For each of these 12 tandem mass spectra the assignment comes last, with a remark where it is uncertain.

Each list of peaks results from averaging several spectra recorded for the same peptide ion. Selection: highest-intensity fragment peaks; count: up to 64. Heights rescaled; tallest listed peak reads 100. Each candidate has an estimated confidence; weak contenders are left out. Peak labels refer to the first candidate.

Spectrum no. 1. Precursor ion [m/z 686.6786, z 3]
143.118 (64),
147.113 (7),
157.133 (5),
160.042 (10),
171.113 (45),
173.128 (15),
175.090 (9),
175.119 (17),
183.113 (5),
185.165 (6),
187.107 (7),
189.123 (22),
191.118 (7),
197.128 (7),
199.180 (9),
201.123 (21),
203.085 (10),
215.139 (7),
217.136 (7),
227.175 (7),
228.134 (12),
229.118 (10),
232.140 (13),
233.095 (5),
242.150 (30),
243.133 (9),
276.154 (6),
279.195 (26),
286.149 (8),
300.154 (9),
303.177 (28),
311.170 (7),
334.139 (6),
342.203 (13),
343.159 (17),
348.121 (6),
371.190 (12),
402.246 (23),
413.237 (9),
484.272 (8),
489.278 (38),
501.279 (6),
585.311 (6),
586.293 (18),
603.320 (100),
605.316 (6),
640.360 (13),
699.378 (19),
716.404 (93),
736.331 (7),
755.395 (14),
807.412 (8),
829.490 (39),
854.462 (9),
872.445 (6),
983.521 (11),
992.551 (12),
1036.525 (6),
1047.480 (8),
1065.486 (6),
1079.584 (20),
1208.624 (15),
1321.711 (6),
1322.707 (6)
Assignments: y1 175.119, y2 232.140, y3 303.177, y4 402.246, y5 489.278, b2 171.113, b3 242.150, b7 736.331, b10 1065.486, y3-NH3 286.149, y6-H2O 586.293, y7-H2O 699.378, b10-H2O 1047.480, a2 143.118, VAG internal 228.134, AFD internal 334.139, ILN[+0.9840] internal 342.203, DTM internal 348.121
Peptide: GIAFDTMLESYILN[+0.9840]SVAGR (confidence 99%)
Formula: C91H144N22O30S; Cleavages seen: 9 of 18; Source protein: DNA polymerase I (polA, P00582); Location: 437-455; Species: Escherichia coli

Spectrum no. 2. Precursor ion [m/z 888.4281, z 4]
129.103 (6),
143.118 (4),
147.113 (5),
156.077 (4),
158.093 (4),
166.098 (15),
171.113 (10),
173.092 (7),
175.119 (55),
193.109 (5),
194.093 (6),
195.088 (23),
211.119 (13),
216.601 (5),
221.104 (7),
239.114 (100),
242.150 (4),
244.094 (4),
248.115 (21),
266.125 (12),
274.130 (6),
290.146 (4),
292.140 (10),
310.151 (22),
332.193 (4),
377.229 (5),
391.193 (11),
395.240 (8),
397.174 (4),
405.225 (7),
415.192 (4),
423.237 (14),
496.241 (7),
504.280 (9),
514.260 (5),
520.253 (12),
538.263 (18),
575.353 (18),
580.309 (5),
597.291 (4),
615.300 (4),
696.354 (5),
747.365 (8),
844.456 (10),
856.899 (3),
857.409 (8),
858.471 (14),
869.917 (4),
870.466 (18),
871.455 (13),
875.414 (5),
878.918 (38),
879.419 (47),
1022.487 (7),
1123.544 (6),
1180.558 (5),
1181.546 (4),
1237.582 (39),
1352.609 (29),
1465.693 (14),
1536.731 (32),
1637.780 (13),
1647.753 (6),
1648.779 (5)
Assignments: y8 879.419, b2 239.114, b3 310.151, b4 423.237, b5 538.263, b16^2+ 878.918, b2-H2O 221.104, b3-H2O 292.140, b4-H2O 405.225, b5-H2O 520.253, b16-H2O^2+ 869.917, a2 211.119, a4 395.240
Peptide: HTAIDGGTFQNEITDRN[+0.9840]VMGVPAVFVN[+0.9840]GKEFGQ (confidence 40%); or HTAIDGGTFQN[+0.9840]EITDRNVMGVPAVFVN[+0.9840]GKEFGQ (confidence 20%)
Positional isomers that this scan does not fully resolve.

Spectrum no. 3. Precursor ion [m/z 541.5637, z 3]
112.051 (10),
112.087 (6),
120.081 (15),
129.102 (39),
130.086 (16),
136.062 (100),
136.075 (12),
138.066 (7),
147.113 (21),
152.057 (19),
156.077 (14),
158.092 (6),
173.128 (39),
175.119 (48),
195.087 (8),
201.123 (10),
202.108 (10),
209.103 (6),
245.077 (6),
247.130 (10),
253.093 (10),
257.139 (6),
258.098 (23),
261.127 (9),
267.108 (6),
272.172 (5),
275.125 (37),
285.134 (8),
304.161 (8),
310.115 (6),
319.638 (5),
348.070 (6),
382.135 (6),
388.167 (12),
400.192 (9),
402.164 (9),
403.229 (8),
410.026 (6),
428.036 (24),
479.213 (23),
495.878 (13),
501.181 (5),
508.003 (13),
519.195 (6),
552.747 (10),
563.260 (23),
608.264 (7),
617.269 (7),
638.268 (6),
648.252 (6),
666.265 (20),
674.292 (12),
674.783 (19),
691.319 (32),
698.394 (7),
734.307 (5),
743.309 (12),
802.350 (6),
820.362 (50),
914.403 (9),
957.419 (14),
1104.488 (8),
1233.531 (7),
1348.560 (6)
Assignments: y1 175.119, y2 304.161, y3 403.229, y4 563.260, y5 691.319, y6 820.362, y7 957.419, y7^2+ 479.213, y8 1104.488, y8^2+ 552.747, y9 1233.531, y9^2+ 617.269, y10 1348.560, y10^2+ 674.783, y11^2+ 743.309, y11^3+ 495.878, b2 275.125, b2^2+ 138.066, b4 519.195, b5 666.265, b6^2+ 402.164, y1-NH3 158.092, y5-NH3 674.292, y6-H2O 802.350, y9-H2O^2+ 608.264, y11-H2O^2+ 734.307, b4-H2O 501.181, b5-H2O 648.252, a2 247.130, a5 638.268, N[+0.9840]E internal 245.077, HN[+0.9840] internal 253.093, FH-CO internal 257.139, HE internal 267.108, FH internal 285.134, HN[+0.9840]E internal 382.135, QC[+57.0215]V internal 388.167, immonium R-NH3 112.087, immonium F 120.081
Peptide: HHN[+0.9840]EFHEQC[+57.0215]VER (confidence 99%)
Formula: C67H95N23O23S; Cleavages seen: 11 of 11; Source protein: NADPH-dependent 7-cyano-7-deazaguanine reductase (queF, Q46920); Location: 224-235; Species: Escherichia coli

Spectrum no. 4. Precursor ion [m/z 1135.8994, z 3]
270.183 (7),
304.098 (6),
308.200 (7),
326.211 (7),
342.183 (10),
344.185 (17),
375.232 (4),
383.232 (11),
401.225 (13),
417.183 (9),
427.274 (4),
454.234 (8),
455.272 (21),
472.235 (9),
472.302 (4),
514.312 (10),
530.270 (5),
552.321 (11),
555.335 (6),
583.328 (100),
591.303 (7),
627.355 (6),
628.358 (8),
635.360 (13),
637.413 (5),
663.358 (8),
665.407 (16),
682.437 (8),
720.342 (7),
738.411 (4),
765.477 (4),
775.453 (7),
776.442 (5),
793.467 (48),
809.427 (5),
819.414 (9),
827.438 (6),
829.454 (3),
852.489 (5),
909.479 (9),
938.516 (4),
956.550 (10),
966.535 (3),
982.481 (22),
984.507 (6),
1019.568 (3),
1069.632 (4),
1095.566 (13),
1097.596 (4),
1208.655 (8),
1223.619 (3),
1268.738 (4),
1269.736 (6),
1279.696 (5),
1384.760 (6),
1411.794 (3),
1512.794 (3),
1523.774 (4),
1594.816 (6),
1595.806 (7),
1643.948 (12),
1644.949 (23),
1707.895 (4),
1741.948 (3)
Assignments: y3 375.232, y5 591.303, y6 720.342, y7 819.414, y8 982.481, y9 1095.566, y10 1208.655, y11 1279.696, y13 1523.774, y14 1594.816, y15 1707.895, b9 984.507, b10 1097.596, b14 1512.794, y16-H2O^2+ 938.516, b7-H2O 738.411, b9-H2O 966.535, a9 956.550, a10 1069.632, y14 13C 1595.806
Peptide: GLLEETIN[+0.9840]LLEDNGWLADEALIYVESEVEK (confidence 65%); or GLLEETINLLEDN[+0.9840]GWLADEALIYVESEVEK (confidence 25%)
Positional isomers that this scan does not fully resolve.

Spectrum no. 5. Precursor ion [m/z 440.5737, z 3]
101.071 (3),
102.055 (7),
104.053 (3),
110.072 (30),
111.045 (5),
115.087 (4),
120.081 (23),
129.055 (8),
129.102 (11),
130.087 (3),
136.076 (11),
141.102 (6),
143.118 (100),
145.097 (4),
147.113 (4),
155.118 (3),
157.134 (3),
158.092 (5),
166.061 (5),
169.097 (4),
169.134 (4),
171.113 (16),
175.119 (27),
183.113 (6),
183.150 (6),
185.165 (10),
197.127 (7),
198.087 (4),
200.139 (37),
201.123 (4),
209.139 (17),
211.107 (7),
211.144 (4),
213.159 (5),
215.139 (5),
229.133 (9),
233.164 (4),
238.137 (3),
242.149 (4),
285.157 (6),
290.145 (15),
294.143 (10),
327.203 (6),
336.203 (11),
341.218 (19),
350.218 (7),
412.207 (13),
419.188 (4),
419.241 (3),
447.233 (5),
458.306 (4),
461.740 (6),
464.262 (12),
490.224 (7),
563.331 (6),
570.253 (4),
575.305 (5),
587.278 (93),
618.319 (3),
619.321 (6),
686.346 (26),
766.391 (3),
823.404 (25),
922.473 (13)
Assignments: y1 175.119, y2 290.145, y3 419.188, y4 490.224, y5 587.278, y5^2+ 294.143, y6 686.346, y7 823.404, y7^2+ 412.207, y8 922.473, y8^2+ 461.740, y10^2+ 575.305, b2 171.113, b3 285.157, y1-NH3 158.092, y5-NH3 570.253, a2 143.118, PA-CO internal 141.102, PA internal 169.097, VP-CO internal 169.134, IV-CO internal 185.165, VP internal 197.127, IV internal 213.159, NIV internal 327.203, VHV internal 336.203, LNI internal 341.218, IVH internal 350.218, NIVH internal 464.262, immonium E 102.055, immonium H 110.072
Peptide: GLNIVHVPAEDR (confidence 99%)
Formula: C57H94N18O18; Cleavages seen: 10 of 11; Source protein: GMP synthase [glutamine-hydrolyzing] (guaA, P04079); Location: 282-293; Species: Escherichia coli

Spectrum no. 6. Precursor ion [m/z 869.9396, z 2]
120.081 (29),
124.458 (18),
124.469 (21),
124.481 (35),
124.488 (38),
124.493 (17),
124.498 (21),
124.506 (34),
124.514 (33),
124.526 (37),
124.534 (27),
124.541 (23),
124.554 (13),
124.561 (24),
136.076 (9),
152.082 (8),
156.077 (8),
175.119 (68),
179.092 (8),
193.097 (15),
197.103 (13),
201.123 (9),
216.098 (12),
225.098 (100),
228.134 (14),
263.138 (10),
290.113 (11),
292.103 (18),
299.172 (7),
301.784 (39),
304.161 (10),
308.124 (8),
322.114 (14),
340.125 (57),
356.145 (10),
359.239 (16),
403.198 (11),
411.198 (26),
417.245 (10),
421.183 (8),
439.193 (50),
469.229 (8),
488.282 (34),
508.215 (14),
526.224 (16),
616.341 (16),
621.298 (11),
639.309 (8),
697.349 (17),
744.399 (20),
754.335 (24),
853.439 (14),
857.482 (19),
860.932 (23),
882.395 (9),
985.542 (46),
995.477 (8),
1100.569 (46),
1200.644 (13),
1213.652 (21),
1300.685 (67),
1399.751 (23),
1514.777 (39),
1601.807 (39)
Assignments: y1 175.119, y2 304.161, y3 417.245, y4 488.282, y5 616.341, y6 744.399, y7 857.482, y8 985.542, y9 1100.569, y10 1213.652, y11 1300.685, y12 1399.751, y13 1514.777, y14 1601.807, b2 225.098, b3 340.125, b4 439.193, b5 526.224, b6 639.309, b7 754.335, b8 882.395, b9 995.477, b3-H2O 322.114, b4-H2O 421.183, b5-H2O 508.215, b6-H2O 621.298, a2 197.103, a4 411.198, precursor-H2O^2+ 860.932, SL internal 201.123
Peptide: HSDVSLDQLQQALER (confidence 99%)
Formula: C72H119N23O27; Cleavages seen: 14 of 14

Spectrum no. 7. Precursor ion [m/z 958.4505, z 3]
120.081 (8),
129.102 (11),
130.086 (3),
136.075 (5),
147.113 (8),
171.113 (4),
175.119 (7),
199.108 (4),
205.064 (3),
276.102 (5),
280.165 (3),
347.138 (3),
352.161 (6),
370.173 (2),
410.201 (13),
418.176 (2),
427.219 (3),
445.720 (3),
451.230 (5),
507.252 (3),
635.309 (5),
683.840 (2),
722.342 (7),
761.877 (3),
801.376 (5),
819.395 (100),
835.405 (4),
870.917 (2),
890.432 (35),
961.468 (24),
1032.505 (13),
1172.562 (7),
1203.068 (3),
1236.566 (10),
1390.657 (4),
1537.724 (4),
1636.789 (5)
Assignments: y1 175.119, y5 507.252, y7 635.309, y8 722.342, y9 819.395, y9^2+ 410.201, y10 890.432, y10^2+ 445.720, y11 961.468, y12 1032.505, y14 1236.566, y14-CH4SO 1172.562, PT-CO internal 171.113, PT internal 199.108, GM[+15.9949] internal 205.064, GM[+15.9949]A internal 276.102, GM[+15.9949]AA internal 347.138, PTVE internal 427.219, immonium F 120.081
Peptide: GN[+0.9840]PTVEAEVHLEGGFVGM[+15.9949]AAAPSGASTGSR (confidence 90%)
Formula: C120H189N35O45S; Cleavages seen: 9 of 29; Source protein: Enolase (eno, P0A6P9); Location: 17-46; Species: Escherichia coli

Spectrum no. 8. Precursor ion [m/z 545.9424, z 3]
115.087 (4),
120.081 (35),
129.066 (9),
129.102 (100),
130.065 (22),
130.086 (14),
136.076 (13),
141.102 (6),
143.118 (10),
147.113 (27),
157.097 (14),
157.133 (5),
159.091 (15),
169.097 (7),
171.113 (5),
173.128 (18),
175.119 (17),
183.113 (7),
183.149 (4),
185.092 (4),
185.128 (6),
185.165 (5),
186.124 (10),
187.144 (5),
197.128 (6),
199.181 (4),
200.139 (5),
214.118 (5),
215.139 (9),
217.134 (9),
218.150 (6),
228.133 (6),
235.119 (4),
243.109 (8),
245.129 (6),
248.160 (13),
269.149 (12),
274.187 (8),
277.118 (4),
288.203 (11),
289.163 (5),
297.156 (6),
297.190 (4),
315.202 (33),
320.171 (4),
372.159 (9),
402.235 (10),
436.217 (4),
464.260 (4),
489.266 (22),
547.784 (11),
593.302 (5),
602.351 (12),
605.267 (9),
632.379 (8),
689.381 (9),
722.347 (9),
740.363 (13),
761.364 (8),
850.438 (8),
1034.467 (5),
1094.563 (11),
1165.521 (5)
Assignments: y1 147.113, y2 218.150, y3 315.202, y4 402.235, y5 489.266, y6 602.351, y7 689.381, y13^2+ 740.363, b2 157.097, b7 761.364, b9 1034.467, y1-NH3 130.086, y2-H2O 200.139, y3-H2O 297.190, y11-H2O^2+ 593.302, a2 129.102, PA-CO internal 141.102, PA internal 169.097, SP internal 185.092, FE internal 277.118, immonium F 120.081, immonium W 159.091
Peptide: GVFERGDWSLSSPAK (confidence 99%)
Formula: C73H110N20O23; Cleavages seen: 9 of 14; Source protein: NADP/NAD-dependent aldehyde dehydrogenase PuuC (puuC, P23883); Location: 68-82; Species: Escherichia coli

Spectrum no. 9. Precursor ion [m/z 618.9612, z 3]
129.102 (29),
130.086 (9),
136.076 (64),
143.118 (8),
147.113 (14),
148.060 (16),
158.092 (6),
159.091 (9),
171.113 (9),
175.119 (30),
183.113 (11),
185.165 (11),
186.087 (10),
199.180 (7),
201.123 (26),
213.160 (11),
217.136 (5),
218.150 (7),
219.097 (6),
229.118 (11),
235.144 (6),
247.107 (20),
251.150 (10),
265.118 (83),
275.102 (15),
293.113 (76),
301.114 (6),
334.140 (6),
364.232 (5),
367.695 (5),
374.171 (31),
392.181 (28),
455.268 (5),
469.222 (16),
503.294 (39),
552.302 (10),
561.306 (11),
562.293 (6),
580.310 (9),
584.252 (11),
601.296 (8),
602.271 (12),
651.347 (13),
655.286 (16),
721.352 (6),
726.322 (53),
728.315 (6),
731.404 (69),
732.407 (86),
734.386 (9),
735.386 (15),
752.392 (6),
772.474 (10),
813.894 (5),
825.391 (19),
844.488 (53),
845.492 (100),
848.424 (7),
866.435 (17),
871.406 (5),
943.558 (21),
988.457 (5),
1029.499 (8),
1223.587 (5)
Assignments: y1 175.119, y3 469.222, y4 584.252, y5 655.286, y6 726.322, y7 825.391, y8 988.457, b2 251.150, b3 364.232, b5 580.310, b6 651.347, b7 752.392, y1-NH3 158.092, b5-H2O 562.293, b7-H2O 734.386, b7-H2O^2+ 367.695, immonium Y 136.076
Peptide: HLISEATN[+0.9840]YVAADYMR (confidence 99%)
Formula: C81H123N21O27S; Cleavages seen: 12 of 15; Source protein: Chromosome partition protein MukB (mukB, P22523); Location: 261-276; Species: Escherichia coli

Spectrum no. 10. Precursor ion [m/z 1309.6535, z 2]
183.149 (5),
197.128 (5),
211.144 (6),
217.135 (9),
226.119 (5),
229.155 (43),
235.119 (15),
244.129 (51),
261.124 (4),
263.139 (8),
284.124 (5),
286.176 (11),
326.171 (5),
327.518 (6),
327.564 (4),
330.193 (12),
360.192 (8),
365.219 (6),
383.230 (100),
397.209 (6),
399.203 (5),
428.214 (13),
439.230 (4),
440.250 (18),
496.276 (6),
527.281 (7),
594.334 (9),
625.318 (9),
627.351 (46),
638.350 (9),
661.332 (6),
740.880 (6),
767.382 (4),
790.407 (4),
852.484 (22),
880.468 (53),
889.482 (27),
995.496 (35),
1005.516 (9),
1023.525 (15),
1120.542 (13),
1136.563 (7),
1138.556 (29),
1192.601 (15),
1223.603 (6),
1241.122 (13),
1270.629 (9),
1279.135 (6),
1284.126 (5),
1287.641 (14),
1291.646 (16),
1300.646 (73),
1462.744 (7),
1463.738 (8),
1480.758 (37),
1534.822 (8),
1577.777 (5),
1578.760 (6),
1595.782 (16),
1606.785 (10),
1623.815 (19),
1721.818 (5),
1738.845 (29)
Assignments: y3 439.230, y4 625.318, y6 767.382, y7 880.468, y8 995.496, y10 1223.603, y12 1480.758, y12^2+ 740.880, y13 1595.782, y20^2+ 1192.601, y21^2+ 1241.122, b2 235.119, b5 594.334, b9 1023.525, b10 1138.556, b14 1623.815, b15 1738.845, y12-H2O 1462.744, y12-NH3 1463.738, y13-H2O 1577.777, y13-NH3 1578.760, b3-H2O 330.193, b9-H2O 1005.516, b10-H2O 1120.542, b14-NH3 1606.785, b15-NH3 1721.818, precursor-H2O^2+ 1300.646, PL-CO internal 183.149, PL internal 211.144
Peptide: HPLFVTNVDDTRLDDIAAWTYR (confidence 99%)
Formula: C118H176N32O36; Cleavages seen: 11 of 21; Source protein: NADH-quinone oxidoreductase subunit G (nuoG, P33602); Location: 427-448; Species: Escherichia coli

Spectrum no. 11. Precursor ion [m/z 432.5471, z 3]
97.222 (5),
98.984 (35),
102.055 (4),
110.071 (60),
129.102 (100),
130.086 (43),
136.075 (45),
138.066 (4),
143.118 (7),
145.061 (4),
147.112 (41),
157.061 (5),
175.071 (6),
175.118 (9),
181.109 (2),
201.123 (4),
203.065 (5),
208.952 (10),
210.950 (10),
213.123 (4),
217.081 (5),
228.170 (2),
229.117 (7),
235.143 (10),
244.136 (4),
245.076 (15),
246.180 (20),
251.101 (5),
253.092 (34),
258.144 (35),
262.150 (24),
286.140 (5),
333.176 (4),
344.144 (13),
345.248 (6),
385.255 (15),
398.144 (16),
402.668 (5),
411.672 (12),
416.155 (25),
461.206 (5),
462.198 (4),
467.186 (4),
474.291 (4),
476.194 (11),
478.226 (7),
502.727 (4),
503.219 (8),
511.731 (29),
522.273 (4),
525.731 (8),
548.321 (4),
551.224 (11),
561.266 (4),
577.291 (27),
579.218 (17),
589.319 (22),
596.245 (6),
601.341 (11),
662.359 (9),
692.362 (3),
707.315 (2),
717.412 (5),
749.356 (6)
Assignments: y1 147.112, y2 246.180, y3 345.248, y4 474.291, y5 589.319, y6 717.412, y8^2+ 522.273, b2 253.092, b3 416.155, b4 579.218, b5 707.315, b6^2+ 411.672, b7^2+ 476.194, b8^2+ 525.731, y1-H2O 129.102, y1-NH3 130.086, y2-H2O 228.170, b3-H2O 398.144, b6-H2O^2+ 402.668, b7-H2O^2+ 467.186, a4 551.224, EV-CO internal 201.123, DE-CO internal 217.081, EV internal 229.117, DE internal 245.076, DEV internal 344.144, immonium E 102.055, immonium H 110.071, immonium Y 136.075
Peptide: HDYYKDEVVK (confidence 99%)
Formula: C59H86N14O19; Cleavages seen: 8 of 9; Source protein: Large ribosomal subunit protein uL5 (rplE, P62399); Location: 5-14; Species: Escherichia coli

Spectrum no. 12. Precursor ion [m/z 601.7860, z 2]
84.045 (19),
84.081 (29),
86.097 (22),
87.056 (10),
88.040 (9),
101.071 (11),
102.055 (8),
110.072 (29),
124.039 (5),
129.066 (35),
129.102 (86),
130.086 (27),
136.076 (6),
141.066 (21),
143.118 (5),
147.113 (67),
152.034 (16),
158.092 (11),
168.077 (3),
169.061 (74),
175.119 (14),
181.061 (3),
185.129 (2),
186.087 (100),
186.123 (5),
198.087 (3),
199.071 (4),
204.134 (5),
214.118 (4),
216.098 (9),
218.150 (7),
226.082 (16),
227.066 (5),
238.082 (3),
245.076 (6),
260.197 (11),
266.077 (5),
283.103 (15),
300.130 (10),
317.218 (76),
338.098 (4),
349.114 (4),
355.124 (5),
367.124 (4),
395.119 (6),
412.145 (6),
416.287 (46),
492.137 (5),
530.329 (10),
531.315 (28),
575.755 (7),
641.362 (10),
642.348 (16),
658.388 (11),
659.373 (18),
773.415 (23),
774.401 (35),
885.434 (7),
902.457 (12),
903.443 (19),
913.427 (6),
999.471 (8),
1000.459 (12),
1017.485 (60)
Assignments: y1 147.113, y2 260.197, y3 317.218, y4 416.287, y5 531.315, y6 659.373, y7 774.401, y8 903.443, y9 1017.485, b2 186.087, b3 300.130, y1-H2O 129.102, y1-NH3 130.086, y6-NH3 642.348, y8-H2O 885.434, y9-H2O 999.471, y9-NH3 1000.459, b2-H2O 168.077, b2-NH3 169.061, b3-NH3 283.103, b4-NH3 412.145, a2 158.092, ED-H2O internal 227.066, ED internal 245.076, immonium E-H2O 84.045, immonium K-NH3 84.081, immonium L/I 86.097, immonium N 87.056, immonium D 88.040, immonium Q 101.071, immonium E 102.055
Peptide: GQNEDQN[+0.9840]VGIK (confidence 99%)
Formula: C48H79N15O21; Cleavages seen: 9 of 10; Source protein: Chaperonin GroEL (groEL, P0A6F5); Location: 431-441; Species: Escherichia coli

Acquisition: The origin of the sample is Escherichia coli. Dissociation method: HCD.